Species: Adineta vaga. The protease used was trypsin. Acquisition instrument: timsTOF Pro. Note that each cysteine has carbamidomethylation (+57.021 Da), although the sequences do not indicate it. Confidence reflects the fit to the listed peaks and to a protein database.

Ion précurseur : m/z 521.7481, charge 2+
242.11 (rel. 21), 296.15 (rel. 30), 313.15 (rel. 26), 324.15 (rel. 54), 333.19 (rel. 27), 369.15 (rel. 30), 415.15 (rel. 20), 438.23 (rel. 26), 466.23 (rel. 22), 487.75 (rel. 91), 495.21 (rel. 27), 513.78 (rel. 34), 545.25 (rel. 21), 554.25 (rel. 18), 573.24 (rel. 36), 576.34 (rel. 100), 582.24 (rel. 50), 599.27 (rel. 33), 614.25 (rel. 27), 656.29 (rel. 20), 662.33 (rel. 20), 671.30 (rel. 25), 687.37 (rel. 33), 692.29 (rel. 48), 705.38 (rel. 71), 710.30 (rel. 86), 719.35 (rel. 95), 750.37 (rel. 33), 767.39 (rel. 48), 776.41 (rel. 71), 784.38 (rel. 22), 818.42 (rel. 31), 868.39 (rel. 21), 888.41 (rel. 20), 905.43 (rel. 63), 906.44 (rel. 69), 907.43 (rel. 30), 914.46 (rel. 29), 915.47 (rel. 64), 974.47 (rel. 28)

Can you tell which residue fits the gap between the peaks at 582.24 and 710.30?
A gap of 128.06 fits glutamine (Q), residue mass 128.06.

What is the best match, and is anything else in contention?
HWGNSQWK, almost certain, 99%

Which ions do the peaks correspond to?
a(2) = 296.15, b(2) = 324.15, y(2) = 333.19, b(4) = 495.21, a(5) = 554.25, b(5) = 582.24, y(5) = 662.33, b(6)-H2O = 692.29, b(6) = 710.30, y(6) = 719.35, y(7)-NH3 = 888.41, y(7) = 905.43, y(7) M+1 = 906.44

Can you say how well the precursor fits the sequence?
Theoretical m/z 521.7463; mass error +3.4 ppm.

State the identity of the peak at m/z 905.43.
The ion at m/z 905.43 is y(7), corresponding to the last 7 residues (WGNSQWK), charge 1+.

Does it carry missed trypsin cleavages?
None were missed.